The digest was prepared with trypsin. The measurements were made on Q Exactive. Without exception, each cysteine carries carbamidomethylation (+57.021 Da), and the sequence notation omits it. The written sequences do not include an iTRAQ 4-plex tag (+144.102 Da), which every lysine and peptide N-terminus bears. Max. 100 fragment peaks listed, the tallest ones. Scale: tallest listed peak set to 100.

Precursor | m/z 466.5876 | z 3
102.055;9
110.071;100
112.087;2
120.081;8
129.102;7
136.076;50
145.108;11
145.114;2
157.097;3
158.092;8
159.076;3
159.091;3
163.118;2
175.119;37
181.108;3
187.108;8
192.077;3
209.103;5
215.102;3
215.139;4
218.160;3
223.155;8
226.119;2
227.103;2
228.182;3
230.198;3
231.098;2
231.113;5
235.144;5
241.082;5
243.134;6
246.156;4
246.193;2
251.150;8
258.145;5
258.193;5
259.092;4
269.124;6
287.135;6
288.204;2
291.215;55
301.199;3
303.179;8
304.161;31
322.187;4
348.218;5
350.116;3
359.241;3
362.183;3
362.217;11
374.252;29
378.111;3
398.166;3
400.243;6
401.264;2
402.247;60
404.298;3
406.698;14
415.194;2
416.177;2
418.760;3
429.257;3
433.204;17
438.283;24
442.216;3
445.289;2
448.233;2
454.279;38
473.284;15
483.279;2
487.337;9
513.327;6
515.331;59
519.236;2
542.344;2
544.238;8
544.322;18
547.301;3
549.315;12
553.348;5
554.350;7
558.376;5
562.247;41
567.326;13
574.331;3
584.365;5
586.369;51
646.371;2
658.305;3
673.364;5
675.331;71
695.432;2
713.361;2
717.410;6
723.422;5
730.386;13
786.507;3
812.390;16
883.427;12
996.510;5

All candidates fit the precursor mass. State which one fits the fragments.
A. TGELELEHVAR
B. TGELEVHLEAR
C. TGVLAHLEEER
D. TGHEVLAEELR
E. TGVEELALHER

TGVLAHLEEER, choice C. The b and y ions that match come to 3 for A, 3 for B, 19 for C, 4 for D and 6 for E.

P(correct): 0.99
Peak assignments: 110.071 immonium H | 675.331 y5 | 402.247 b3 | 515.331 b4 | 586.369 b5 | 562.247 y4 | 175.119 y1 | 304.161 y2 | 374.252 a3 | 433.204 y3 | 812.390 y6 | 406.698 y6++ | 883.427 y7 | 145.108 cleaved tag | 362.217 b6++ | 487.337 a4 | 102.055 immonium E | 158.092 y1-NH3 | 544.238 y4-H2O | 303.179 b2 | 223.155 internal-HL-CO | 251.150 internal-HL | 129.102 internal-GV-CO | 287.135 y2-NH3 | 243.134 internal-LE | 209.103 internal-AH | 723.422 b6 | 996.510 y8 | 558.376 a5 | 241.082 internal-EE-H2O | 215.139 internal-LE-CO | 246.156 b1 | 259.092 internal-EE | 322.187 internal-LAH | 181.108 internal-AH-CO | 658.305 y5-NH3 | 418.760 b7++ | 157.097 internal-GV | 218.160 a1 | 442.216 y7++ | 416.177 y3-NH3 | 112.087 immonium R-NH3 | 695.432 a6 | 231.098 internal-EE-CO | 483.279 b8++ | 415.194 y3-H2O